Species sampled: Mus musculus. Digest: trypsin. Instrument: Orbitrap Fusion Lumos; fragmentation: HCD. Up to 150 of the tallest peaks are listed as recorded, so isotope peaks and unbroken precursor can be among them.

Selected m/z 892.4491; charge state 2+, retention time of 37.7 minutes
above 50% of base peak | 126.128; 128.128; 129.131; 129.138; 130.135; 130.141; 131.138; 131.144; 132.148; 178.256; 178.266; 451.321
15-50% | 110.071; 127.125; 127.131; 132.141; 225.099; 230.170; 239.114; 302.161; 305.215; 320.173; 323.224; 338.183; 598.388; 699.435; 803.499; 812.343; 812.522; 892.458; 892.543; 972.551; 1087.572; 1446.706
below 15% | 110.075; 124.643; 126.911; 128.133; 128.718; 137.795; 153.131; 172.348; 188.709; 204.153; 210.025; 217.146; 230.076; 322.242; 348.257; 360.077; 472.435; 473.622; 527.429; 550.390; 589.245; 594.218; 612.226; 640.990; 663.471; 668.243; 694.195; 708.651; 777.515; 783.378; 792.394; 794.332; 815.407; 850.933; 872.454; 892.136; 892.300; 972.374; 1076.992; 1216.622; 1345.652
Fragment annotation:
110.071 → H immonium
126.128 → reporter ion
127.125 → reporter ion
127.131 → reporter ion
128.128 → reporter ion
128.133 → reporter ion
129.131 → reporter ion
129.138 → reporter ion
130.135 → reporter ion
130.141 → reporter ion
131.138 → reporter ion
131.144 → reporter ion
132.141 → reporter ion
132.148 → reporter ion
225.099 → int. SH
239.114 → int. HT
305.215 → whole tag
320.173 → b3-18
338.183 → b3
451.321 → y1
598.388 → y2
699.435 → y3
783.378 → y10-18^2+
792.394 → y10^2+
794.332 → b7-18
812.343 → b7
812.522 → y4
972.374 → b8
972.551 → y5
1087.572 → y6
1216.622 → y7
1345.652 → y8
1446.706 → y9
Top candidate: ISHTEEDC[Carbamidomethyl]LTFK[TMTpro] (very high)
Modifications: carbamidomethylation on C8 and a TMTpro tag on K12
Elemental formula: C71[13C]7H123N17[15N]2O26S
Calculated monoisotopic mass: 1782.8783 Da
Error: +3.0 ppm
Organism: Mus musculus
Precursor neutral mass: 1782.884 Da